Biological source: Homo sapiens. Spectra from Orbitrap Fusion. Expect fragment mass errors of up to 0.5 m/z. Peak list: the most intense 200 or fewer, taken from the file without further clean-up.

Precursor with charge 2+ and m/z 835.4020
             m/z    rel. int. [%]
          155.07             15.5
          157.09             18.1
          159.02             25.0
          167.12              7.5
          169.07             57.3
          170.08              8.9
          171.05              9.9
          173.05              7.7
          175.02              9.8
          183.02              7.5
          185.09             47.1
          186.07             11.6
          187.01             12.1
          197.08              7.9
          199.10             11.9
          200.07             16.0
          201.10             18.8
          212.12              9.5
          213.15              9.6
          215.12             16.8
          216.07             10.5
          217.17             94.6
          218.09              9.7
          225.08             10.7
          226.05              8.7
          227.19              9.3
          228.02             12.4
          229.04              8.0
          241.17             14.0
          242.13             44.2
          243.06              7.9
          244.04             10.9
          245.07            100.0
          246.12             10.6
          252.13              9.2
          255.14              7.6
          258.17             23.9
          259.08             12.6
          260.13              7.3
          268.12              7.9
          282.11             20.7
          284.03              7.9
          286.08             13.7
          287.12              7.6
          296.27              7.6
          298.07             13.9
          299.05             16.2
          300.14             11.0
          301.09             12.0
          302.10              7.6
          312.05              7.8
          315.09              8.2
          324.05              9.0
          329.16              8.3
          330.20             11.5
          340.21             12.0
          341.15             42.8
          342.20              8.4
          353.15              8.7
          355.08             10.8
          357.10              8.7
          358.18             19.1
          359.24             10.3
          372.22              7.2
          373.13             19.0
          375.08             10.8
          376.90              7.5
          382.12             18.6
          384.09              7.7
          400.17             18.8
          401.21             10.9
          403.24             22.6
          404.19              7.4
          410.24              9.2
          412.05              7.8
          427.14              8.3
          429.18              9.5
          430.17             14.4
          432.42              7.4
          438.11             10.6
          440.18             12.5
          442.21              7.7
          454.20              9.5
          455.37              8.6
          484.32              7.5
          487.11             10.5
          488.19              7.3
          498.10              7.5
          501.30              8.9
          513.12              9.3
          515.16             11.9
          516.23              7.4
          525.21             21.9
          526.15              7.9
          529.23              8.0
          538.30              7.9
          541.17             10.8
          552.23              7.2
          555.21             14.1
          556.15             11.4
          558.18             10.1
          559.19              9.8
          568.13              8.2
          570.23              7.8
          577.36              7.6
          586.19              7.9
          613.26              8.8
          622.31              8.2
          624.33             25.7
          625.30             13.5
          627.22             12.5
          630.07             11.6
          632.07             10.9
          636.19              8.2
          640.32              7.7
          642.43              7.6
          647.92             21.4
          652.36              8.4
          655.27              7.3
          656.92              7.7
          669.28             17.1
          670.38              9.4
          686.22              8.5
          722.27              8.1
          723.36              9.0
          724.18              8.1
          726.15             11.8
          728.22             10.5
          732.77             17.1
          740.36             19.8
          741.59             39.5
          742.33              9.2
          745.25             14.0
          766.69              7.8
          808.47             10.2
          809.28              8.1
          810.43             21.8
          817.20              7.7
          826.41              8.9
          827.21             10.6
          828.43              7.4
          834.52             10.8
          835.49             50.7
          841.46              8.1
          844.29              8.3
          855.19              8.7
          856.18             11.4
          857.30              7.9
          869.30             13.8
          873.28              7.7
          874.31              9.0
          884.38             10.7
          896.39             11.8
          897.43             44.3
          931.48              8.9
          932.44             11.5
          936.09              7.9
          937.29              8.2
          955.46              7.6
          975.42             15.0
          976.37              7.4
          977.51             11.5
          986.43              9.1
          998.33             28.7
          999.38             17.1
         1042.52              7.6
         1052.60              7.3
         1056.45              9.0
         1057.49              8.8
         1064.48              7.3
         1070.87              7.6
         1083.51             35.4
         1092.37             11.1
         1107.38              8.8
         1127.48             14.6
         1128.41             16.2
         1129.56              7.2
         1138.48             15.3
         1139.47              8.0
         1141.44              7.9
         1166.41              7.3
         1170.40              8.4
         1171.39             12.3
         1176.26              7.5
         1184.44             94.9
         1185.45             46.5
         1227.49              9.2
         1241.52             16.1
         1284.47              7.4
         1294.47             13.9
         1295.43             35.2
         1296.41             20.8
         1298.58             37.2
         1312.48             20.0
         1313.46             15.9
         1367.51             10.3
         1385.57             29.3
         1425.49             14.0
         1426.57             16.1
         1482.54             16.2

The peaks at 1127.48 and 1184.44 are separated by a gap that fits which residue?
Between the peaks lies a gap of 56.96, matching glycine (G), for which the residue mass is 57.02.

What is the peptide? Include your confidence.
LMIQGEEEANDVWK(+8)
Probability correct: 99%

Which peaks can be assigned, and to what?
155.07 y1, 159.02 imm W, 217.17 a2, 245.07 b2, 330.20 a3, 340.21 b3-H2O, 341.15 y2, 358.18 b3, 440.18 y3, 515.16 a5, 525.21 b5-H2O, 538.30 y4-NH3, 555.21 y4, 655.27 b6-NH3, 656.92 y11^2, 669.28 y5, 670.38 y5 13C, 740.36 y6, 826.41 p-H2O^2, 869.30 y7, 998.33 y8, 999.38 y8 13C, 1127.48 y9, 1166.41 y10-H2O, 1184.44 y10, 1185.45 y10 13C, 1312.48 y11, 1313.46 y11 13C, 1425.49 y12

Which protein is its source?
Zinc finger protein 131 (ZNF131, P52739), residues 94 to 107.

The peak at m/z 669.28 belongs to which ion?
Assignment for m/z 669.28: y5, i.e. the last 5 residues (NDVWK), charge 1+.

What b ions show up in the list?
b2 and b3.

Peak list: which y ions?
y1, y2, y3, y4, y5, y6, y7, y8, y9, y10, y11 and y12.